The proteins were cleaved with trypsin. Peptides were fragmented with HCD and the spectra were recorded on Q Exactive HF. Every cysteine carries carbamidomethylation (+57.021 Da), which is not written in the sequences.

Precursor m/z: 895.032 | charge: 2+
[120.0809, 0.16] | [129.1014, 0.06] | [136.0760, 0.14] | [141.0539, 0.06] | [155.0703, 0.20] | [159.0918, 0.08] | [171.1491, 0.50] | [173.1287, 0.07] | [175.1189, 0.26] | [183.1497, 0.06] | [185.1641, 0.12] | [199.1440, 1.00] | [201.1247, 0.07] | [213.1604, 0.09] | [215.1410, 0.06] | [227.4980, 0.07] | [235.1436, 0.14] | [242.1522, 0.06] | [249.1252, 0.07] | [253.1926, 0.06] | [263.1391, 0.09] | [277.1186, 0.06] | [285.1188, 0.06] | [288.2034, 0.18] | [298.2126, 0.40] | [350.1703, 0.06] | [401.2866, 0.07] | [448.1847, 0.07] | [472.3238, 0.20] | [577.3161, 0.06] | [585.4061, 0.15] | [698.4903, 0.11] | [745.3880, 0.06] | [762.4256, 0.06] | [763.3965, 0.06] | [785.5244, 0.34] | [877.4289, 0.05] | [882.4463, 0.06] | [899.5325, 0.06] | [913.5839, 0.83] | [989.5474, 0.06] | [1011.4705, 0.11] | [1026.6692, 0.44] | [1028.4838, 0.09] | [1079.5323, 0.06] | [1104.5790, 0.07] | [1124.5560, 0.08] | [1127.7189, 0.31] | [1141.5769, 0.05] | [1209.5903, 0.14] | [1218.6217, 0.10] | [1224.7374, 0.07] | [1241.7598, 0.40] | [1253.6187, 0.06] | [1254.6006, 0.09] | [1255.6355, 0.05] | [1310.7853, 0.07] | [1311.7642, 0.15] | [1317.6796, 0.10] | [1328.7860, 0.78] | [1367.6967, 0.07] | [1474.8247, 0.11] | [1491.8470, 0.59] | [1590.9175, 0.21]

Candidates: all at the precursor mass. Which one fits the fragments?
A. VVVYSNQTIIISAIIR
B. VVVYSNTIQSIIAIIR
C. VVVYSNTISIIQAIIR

B (VVVYSNTIQSIIAIIR).

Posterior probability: 0.99
Assigned peaks: y1 at 175.1189, y2 at 288.2034, y3 at 401.2866, y4 at 472.3238, y5 at 585.4061, y6 at 698.4903, y7 at 785.5244, y8 at 913.5839, y9 at 1026.6692, y10 at 1127.7189, y11 at 1241.7598, y12 at 1328.7860, y13 at 1491.8470, y14 at 1590.9175, b2 at 199.1440, b3 at 298.2126, b7 at 763.3965, y11-NH3 at 1224.7374, y12-H2O at 1310.7853, y12-NH3 at 1311.7642, y13-NH3 at 1474.8247, b7-H2O at 745.3880, a2 at 171.1491, internal SI-CO at 173.1287, internal SI at 201.1247, internal TI at 215.1410, internal VY-CO at 235.1436, internal IQ at 242.1522, internal VY at 263.1391, internal VYS at 350.1703, Y immonium at 136.0760